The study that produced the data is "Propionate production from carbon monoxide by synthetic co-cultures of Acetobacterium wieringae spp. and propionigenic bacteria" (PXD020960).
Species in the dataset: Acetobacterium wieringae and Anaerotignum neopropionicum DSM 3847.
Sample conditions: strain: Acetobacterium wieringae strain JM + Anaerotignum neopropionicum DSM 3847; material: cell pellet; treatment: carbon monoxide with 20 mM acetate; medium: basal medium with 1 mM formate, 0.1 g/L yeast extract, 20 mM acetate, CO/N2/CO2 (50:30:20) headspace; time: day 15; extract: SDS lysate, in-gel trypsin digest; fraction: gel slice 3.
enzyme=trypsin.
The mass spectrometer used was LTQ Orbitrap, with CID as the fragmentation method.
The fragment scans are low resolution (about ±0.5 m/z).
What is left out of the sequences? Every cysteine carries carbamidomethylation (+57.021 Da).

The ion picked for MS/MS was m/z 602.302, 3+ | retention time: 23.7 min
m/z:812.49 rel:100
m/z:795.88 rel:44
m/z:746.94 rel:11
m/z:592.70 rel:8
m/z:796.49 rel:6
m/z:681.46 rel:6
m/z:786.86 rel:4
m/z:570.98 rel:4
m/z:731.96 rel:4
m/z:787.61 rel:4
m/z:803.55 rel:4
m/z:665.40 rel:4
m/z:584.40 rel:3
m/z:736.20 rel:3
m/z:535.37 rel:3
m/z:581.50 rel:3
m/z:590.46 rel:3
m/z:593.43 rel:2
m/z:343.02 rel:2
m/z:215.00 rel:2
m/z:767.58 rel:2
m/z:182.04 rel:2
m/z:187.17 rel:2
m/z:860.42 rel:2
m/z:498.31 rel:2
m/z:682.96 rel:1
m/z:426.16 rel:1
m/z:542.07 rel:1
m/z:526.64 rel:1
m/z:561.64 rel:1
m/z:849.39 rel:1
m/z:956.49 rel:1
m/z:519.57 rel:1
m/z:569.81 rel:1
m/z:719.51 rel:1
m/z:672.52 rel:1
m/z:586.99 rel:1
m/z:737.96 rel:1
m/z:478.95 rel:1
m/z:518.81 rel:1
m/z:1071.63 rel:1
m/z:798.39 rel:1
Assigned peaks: 665.40 [y(5)], 736.20 [y(6)], 681.46 [y(12)^2], 731.96 [y(13)^2], 795.88 [y(15)^2], 343.02 [b(4)], 535.37 [b(11)^2], 570.98 [b(12)^2], 746.94 [b(15)^2], 812.49 [b(16)^2], 786.86 [y(15)-H2O^2], 803.55 [b(16)-H2O^2]
Suggested sequence: TLGATPSKAEIASHQMY
Assignment confidence: 0.99
Formula: C78H125N21O26S
Calculated mass: 1803.8825 Da
Explained intensity: 76%
Source protein: Type II secretion system protein (FXB42_03750, A0A5D0WTF1)
Taxon: Acetobacterium wieringae
Precursor neutral mass: 1803.884 Da
Residues whose order the peaks leave open: T1-L2, G3-A4, P6-I11, S13-Q15